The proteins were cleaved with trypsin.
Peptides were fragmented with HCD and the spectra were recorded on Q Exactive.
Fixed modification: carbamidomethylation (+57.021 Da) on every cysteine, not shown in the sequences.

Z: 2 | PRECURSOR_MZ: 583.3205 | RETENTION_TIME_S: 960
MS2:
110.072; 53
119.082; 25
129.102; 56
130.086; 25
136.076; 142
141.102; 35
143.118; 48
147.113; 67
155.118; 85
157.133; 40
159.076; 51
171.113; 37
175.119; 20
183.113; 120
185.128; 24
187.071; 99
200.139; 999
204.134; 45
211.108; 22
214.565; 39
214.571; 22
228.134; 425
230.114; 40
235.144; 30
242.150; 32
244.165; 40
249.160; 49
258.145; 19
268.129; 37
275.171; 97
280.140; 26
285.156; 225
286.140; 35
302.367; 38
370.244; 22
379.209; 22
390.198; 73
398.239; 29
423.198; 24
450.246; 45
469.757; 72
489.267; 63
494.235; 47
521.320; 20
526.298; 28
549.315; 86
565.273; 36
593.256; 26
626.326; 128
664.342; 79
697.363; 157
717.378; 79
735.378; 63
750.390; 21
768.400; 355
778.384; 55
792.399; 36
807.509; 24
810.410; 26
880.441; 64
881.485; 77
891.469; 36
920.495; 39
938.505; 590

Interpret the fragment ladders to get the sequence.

From precursor m/z 583.3205 and charge 2+, the neutral mass comes to 1164.626 Da.

y-ion ladder, read starting at the C-terminus, from H2O plus a proton (19.018):
y1 147.113: +128.095 = K
y2 204.134: +57.021 = G
y3 275.171: +71.037 = A
y4 390.198: +115.027 = D
y5 489.267: +99.069 = V
y6 626.326: +137.059 = H
y7 697.363: +71.037 = A
y8 768.400: +71.037 = A
y9 881.485: +113.085 = L/I
y10 938.505: +57.020 = G
Going from the last y ion to the whole peptide (MH+): 227.13 = possibly A + R, or L/I + N, or Q + V

b series, read from the N-terminus, beginning at a proton (1.007):
b2 228.134: +227.127 = possibly A + R, or L/I + N, or Q + V
b3 285.156: +57.022 = G
b4 398.239: +113.083 = L/I
b? 891.469: +493.230 = a gap, not read here
From the last b ion up to MH+ less water: 256.15 = possibly K + Q

Partial sequence: [227.127 Da]GLAAHVDAGK. L stands for leucine or isoleucine, which have the same mass.

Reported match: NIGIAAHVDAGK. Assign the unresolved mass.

NI weighs 227.127, for the gap of 227.127.
The peptide's calculated mass is 1164.625 Da.

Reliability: 99%
What each peak is: 110.072 is H immonium | 129.102 is y(1)-H2O | 130.086 is y(1)-NH3 | 143.118 is internal IG-CO | 147.113 is y(1) | 157.133 is internal IA-CO | 159.076 is internal DA-CO | 171.113 is internal IG | 185.128 is internal IA | 187.071 is internal DA | 200.139 is a(2) | 204.134 is y(2) | 211.108 is b(2)-NH3 | 228.134 is b(2) | 242.150 is internal GIA | 258.145 is y(3)-NH3 | 268.129 is b(3)-NH3 | 275.171 is y(3) | 280.140 is internal AAH | 285.156 is b(3) | 286.140 is internal VDA | 370.244 is a(4) | 379.209 is internal AAHV | 390.198 is y(4) | 398.239 is b(4) | 423.198 is internal AHVD | 469.757 is y(10)^2+ | 489.267 is y(5) | 526.298 is y(11)^2+ | 626.326 is y(6) | 697.363 is y(7) | 750.390 is y(8)-H2O | 768.400 is y(8) | 881.485 is y(9) | 891.469 is b(9) | 920.495 is y(10)-H2O | 938.505 is y(10)